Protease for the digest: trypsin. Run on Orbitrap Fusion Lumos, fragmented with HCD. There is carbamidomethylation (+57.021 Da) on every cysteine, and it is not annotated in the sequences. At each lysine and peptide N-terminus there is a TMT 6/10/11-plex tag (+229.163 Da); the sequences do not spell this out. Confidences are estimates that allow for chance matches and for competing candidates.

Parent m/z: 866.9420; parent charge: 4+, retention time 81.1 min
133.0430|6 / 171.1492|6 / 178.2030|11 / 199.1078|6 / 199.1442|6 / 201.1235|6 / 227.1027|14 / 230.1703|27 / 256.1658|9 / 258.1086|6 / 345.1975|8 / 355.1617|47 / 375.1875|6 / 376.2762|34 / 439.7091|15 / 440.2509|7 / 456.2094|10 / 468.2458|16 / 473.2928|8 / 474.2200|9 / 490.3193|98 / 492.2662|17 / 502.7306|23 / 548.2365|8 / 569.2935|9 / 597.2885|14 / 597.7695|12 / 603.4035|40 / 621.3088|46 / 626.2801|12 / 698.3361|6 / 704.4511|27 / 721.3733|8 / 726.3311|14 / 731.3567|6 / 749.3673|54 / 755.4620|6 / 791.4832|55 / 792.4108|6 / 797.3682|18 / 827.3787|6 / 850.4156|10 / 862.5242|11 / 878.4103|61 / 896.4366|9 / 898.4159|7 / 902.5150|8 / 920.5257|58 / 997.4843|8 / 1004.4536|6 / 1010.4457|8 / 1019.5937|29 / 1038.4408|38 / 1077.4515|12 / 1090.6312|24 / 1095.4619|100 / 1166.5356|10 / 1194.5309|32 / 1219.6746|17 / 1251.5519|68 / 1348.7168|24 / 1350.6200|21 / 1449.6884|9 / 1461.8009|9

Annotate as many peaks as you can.
376.2762 is y1+ | 490.3193 is y2+ | 603.4035 is y3+ | 704.4511 is y4+ | 791.4832 is y5+ | 920.5257 is y6+ | 1019.5937 is y7+ | 1090.6312 is y8+ | 1219.6746 is y9+ | 1348.7168 is y10+ | 1461.8009 is y11+ | 345.1975 is b1+ | 492.2662 is b2+ | 621.3088 is b3+ | 749.3673 is b4+ | 878.4103 is b5+ | 1038.4408 is b6+ | 1095.4619 is b7+ | 1194.5309 is b8+ | 1251.5519 is b9+ | 1350.6200 is b10+ | 1449.6884 is b11+ | 473.2928 is y2-NH3+ | 902.5150 is y6-H2O+ | 731.3567 is b4-H2O+ | 1077.4515 is b7-H2O+ | 721.3733 is a4+ | 850.4156 is a5+ | 1010.4457 is a6+ | 1166.5356 is a8+ | 171.1492 is internal-VV-CO | 199.1078 is internal-TP | 199.1442 is internal-VV | 201.1235 is internal-VT | 227.1027 is internal-PE | 256.1658 is internal-VGV | 258.1086 is internal-EQ | 355.1617 is internal-PEQ | 456.2094 is internal-TPEQ | 468.2458 is internal-PEQI | 597.2885 is internal-PEQIE | 726.3311 is internal-PEQIEE | 133.0430 is imm. C(cam) | 230.1703 is intact tag

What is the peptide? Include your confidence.
DFEQECGVGVVVTPEQIEEAVESTINK
Match confidence: 99%